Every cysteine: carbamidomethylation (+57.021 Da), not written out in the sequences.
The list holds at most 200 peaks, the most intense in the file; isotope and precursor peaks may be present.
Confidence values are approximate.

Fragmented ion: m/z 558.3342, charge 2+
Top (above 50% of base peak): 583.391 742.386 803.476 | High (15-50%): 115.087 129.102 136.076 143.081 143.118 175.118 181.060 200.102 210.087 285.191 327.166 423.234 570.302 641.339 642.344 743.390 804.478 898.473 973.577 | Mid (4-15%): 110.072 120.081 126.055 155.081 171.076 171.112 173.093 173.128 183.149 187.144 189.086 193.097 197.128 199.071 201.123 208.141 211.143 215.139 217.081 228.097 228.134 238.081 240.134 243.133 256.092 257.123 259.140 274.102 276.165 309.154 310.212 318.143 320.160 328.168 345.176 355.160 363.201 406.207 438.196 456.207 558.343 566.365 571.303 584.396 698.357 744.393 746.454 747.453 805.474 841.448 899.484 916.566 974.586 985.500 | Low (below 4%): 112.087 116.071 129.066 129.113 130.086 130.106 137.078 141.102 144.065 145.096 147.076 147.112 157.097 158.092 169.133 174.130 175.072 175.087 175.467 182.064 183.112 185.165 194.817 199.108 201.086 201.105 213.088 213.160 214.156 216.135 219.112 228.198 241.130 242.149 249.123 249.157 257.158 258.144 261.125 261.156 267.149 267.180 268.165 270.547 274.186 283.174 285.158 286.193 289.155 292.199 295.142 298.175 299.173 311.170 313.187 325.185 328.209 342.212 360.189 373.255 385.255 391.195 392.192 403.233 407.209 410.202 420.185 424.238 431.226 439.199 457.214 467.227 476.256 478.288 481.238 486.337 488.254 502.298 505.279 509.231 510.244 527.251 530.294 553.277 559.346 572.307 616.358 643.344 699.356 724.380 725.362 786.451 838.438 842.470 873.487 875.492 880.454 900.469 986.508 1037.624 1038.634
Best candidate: AAGIGYPLVVR
Assignment confidence: almost certain, 99%
Monoisotopic mass: 1114.6499 Da | Precursor mass error: +3.6 ppm | Intensity explained: 33% | Cleavages seen: 9 of 10 | Residues whose order the peaks leave open: none
Marked peaks: 112.087: imm(R-NH3), 115.087: a2, 129.113: imm(R), 136.076: imm(Y), 137.078: imm(Y) isotope, 143.081: b2, 158.092: y1-NH3, 175.118: y1, 200.102: b3, 201.105: b3 isotope, 228.134: int GIG, 242.149: int AGI, 257.158: y2-NH3, 274.186: y2, 285.191: a4, 286.193: a4 isotope, 292.199: y5++, 299.173: int AGIG, 310.212: int PLV, 313.187: b4, 318.143: int GYP, 373.255: y3, 391.195: int GIGY, 431.226: int IGYP, 486.337: y4, 566.365: y5-NH3, 583.391: y5, 584.396: y5 isotope, 746.454: y6, 747.453: y6 isotope, 786.451: y7-NH3, 803.476: y7, 804.478: y7 isotope, 842.470: b9, 916.566: y8, 973.577: y9, 974.586: y9 isotope

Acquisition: Digested with trypsin. Tandem mass spectra were obtained on Q Exactive by means of HCD fragmentation.